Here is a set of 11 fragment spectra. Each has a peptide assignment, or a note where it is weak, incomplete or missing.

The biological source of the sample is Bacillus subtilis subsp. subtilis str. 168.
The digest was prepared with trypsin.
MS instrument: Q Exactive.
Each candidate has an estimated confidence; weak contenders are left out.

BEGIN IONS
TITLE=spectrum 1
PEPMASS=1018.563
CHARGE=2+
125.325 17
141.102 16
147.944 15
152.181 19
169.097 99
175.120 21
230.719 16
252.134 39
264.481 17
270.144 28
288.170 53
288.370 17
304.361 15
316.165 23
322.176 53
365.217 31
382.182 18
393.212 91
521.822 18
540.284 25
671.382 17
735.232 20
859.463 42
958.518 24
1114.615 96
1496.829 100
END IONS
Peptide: (-17.03)-QIPAFPATIGVVTSPTGAAVR (confidence 90%)
Modifications: cyclisation to pyroglutamate on the N-terminus
Formula: C93H150N24O27
Species: Bacillus subtilis
What each peak is:
ion	m/z
internal PA-CO	141.102
internal PA	169.097
y1	175.120
internal PAT-H2O	252.134
internal PAT	270.144
internal PAF	316.165
b3	322.176
a4	365.217
b4	393.212
b5	540.284
y7	671.382
y9	859.463
y10	958.518
y12	1114.615
y16	1496.829

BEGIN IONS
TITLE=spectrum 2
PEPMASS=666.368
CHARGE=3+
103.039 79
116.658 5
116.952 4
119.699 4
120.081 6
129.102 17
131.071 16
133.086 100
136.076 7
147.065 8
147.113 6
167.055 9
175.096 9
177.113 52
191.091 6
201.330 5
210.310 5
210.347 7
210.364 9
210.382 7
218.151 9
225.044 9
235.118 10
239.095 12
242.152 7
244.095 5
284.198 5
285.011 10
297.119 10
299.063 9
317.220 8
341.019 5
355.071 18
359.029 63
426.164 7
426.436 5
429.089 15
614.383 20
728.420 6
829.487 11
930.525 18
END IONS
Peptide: EANELGILAGVTTNPSLVAK (confidence 90%)
Modifications: none
Formula: C87H149N23O30
Species: Bacillus subtilis
What each peak is:
ion	m/z
y1-H2O	129.102
y1	147.113
y2	218.151
b3-H2O	297.119
y3	317.220
b4-H2O	426.164
y6	614.383
y7	728.420
y8	829.487
y9	930.525

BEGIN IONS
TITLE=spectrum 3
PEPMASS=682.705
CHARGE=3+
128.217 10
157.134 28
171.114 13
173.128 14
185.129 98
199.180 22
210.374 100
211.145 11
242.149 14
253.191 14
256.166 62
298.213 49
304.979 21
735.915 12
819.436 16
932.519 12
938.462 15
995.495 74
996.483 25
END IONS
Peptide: IALITGASSQGDIGTAIC[+71.0371]RK (confidence 60%)
What each peak is:
ion	m/z
a2	157.134
b2	185.129
b3	298.213
y7	819.436
y8	932.519

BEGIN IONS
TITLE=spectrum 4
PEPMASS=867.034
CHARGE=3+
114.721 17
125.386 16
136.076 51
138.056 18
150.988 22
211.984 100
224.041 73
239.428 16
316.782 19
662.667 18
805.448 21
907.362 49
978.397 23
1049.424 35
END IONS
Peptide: AM(+15.99)NQDAPIYQGSGGGSAASNDDEEAK (confidence 60%)
What each peak is:
ion	m/z
imm. Y	136.076
y8	907.362
y9	978.397
y10	1049.424

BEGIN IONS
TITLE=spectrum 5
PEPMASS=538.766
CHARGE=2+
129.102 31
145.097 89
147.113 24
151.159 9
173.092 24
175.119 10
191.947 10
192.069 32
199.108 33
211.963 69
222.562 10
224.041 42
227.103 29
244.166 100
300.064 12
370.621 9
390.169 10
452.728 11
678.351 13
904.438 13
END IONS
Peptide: TAPEYDGVPK (confidence 90%)
Modifications: none
Formula: C48H73N11O17
Species: Bacillus subtilis
What each peak is:
ion	m/z
y1-H2O	129.102
a2	145.097
y1	147.113
b2	173.092
internal PE-CO	199.108
internal PE	227.103
y2	244.166
internal PEY	390.169
y8^2+	452.728
y6	678.351
y8	904.438

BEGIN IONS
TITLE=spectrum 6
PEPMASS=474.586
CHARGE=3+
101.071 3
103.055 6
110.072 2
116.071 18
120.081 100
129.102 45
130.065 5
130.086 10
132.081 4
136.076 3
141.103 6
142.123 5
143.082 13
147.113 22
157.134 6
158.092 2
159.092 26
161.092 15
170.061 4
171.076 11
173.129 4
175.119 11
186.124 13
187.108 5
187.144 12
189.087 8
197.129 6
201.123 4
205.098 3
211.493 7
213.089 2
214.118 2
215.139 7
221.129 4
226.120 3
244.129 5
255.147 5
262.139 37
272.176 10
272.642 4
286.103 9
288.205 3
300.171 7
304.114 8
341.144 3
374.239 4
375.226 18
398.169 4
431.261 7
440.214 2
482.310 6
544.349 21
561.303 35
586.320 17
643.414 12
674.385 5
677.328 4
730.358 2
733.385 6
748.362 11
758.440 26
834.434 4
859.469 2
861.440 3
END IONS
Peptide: FGKTEGGAIWLDK (confidence 99%)
Modifications: none
Formula: C66H100N16O19
Species: Bacillus subtilis
What each peak is:
ion	m/z
imm. F	120.081
y1-H2O	129.102
y1-NH3	130.086
y1	147.113
b3-H2O^2+	158.092
imm. W	159.092
internal GK	186.124
b2	205.098
y2-H2O	244.129
y2	262.139
internal IW-CO	272.176
y4-NH3^2+	272.642
internal IW	300.171
y3	375.226
y4	561.303
y5	674.385
b7	677.328
b8-H2O	730.358
b8	748.362
y8	859.469
b9	861.440

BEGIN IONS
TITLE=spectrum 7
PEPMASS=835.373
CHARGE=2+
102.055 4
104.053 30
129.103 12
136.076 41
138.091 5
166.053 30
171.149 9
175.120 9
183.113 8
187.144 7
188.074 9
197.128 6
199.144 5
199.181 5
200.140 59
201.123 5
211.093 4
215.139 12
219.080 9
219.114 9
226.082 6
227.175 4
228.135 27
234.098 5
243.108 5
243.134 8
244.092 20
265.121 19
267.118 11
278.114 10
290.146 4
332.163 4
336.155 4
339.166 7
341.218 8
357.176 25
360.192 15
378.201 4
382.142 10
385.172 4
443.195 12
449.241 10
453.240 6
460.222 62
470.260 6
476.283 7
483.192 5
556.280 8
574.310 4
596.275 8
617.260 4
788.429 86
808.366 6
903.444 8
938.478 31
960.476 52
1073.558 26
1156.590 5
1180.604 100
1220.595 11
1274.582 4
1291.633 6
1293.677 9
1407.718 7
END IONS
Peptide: YMTGQTLHIDGGMVM(+15.99) (confidence 60%)
What each peak is:
ion	m/z
y1-CH4SO	102.055
imm. M	104.053
imm. Y	136.076
y1	166.053
y2-CH4SO	201.123
y2	265.121
a2	267.118
y3-CH4SO	332.163
b12	1274.582

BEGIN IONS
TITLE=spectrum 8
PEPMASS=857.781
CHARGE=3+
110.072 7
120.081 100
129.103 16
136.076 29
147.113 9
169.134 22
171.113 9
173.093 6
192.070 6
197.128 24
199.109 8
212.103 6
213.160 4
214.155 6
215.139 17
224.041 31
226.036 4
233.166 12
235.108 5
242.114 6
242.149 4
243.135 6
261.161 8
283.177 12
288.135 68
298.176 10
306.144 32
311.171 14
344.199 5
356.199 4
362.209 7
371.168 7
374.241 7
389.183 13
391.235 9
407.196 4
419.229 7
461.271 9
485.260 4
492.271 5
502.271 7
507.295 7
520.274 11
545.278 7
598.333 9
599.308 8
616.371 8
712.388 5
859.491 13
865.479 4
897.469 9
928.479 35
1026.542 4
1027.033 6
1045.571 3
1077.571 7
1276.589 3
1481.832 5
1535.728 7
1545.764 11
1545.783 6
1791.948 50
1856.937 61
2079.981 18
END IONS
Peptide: ASFITPVPGGVGPM(+15.99)TITM(+15.99)LAHNTVK (confidence 90%)
Modifications: oxidation on M14 and oxidation on M18
Formula: C114H187N29O34S2
Species: Bacillus subtilis
What each peak is:
ion	m/z
imm. H	110.072
imm. F	120.081
y1-H2O	129.103
y1	147.113
internal PGG	212.103
b3-H2O	288.135
internal TPV	298.176
b3	306.144
internal VPGG	311.171
internal FIT-H2O	344.199
internal FIT	362.209
a4	391.235
b4	419.229
y4	461.271
b5-H2O	502.271
internal PVPGGV	507.295
b5	520.274
y5	598.333
b6-H2O	599.308
y18^2+	928.479
b11	1026.542
y14	1545.783
y18-CH4SO	1791.948

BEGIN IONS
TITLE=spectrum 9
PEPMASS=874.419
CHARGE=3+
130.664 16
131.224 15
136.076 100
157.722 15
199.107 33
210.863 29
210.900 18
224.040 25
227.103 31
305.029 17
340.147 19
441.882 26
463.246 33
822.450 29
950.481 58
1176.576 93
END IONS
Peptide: ITSPM(+15.99)VGTFYASSSPEAGPYVTAGSK (confidence 60%)
What each peak is:
ion	m/z
imm. Y	136.076
internal PE-CO	199.107
internal PE	227.103
y5	463.246
y8	822.450
b9	950.481
y12	1176.576

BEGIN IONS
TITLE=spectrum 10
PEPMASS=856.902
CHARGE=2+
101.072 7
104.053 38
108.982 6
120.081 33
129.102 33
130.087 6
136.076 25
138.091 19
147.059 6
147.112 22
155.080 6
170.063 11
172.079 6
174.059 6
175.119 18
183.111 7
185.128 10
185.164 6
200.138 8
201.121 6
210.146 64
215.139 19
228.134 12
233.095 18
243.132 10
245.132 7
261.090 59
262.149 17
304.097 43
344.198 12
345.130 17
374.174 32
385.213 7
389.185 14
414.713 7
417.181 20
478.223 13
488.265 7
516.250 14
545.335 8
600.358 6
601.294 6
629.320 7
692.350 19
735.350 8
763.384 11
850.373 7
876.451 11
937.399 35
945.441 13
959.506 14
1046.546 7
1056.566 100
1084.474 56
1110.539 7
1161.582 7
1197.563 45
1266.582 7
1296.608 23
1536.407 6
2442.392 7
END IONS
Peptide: GDMIVLFSDGVTEC[+71.0371]R (confidence 90%)
Species: Bacillus subtilis
What each peak is:
ion	m/z
imm. M	104.053
imm. F	120.081
y1	175.119
b3	304.097
internal MIV	344.198
a4	389.185
b4	417.181
b5	516.250
y6	735.350
y7	850.373
y8	937.399
y9	1084.474
y10	1197.563

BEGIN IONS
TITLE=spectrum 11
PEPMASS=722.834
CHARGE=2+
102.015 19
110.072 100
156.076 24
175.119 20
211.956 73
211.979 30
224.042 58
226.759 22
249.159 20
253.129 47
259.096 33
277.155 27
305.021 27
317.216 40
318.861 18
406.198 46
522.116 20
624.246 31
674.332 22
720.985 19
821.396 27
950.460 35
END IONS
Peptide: EEVHEFHFAGSR (confidence 90%)
Modifications: none
Formula: C64H89N19O20
Species: Bacillus subtilis
What each peak is:
ion	m/z
imm. H	110.072
y1	175.119
b2	259.096
y6	674.332
y7	821.396
y8	950.460